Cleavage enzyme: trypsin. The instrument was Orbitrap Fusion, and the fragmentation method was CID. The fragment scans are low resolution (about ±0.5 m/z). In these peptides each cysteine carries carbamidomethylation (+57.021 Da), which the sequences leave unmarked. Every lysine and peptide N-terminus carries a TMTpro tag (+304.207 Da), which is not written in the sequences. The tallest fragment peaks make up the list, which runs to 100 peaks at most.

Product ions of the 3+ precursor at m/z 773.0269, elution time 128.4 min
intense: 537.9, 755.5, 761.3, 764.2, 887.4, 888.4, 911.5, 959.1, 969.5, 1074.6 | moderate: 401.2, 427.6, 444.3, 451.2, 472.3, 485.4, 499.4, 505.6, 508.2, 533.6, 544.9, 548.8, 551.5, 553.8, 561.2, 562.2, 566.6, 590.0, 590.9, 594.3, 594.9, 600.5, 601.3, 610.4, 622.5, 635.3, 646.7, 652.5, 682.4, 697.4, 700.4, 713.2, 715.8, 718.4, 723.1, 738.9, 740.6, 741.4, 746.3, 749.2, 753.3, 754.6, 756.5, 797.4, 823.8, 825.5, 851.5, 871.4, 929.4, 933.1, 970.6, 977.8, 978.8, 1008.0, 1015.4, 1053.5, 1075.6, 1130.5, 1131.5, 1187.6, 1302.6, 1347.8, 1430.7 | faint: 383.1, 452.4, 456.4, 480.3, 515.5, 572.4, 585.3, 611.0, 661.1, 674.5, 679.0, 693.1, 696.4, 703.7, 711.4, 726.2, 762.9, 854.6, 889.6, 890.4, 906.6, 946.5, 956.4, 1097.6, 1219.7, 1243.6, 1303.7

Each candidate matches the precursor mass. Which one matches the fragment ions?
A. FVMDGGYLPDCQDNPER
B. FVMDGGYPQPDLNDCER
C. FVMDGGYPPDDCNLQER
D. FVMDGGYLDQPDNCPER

D (FVMDGGYLDQPDNCPER).

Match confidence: very strong
Assigned peaks:
383.1: y3-H2O
401.2: y3
444.3: y7++
508.2: y8++
537.9: b7++
551.5: b2
561.2: y4
585.3: b8-H2O++
594.3: b8++
622.5: y10++
682.4: b3
755.5: b11-H2O++
761.3: y13++
764.2: b11++
797.4: b4
887.4: y7
888.4: y7 iso1
911.5: b6
959.1: b14++
1015.4: y8
1074.6: b7
1075.6: b7 iso1
1130.5: y9
1131.5: y9 iso1
1187.6: b8
1243.6: y10
1302.6: b9
1303.7: b9 iso1
1430.7: b10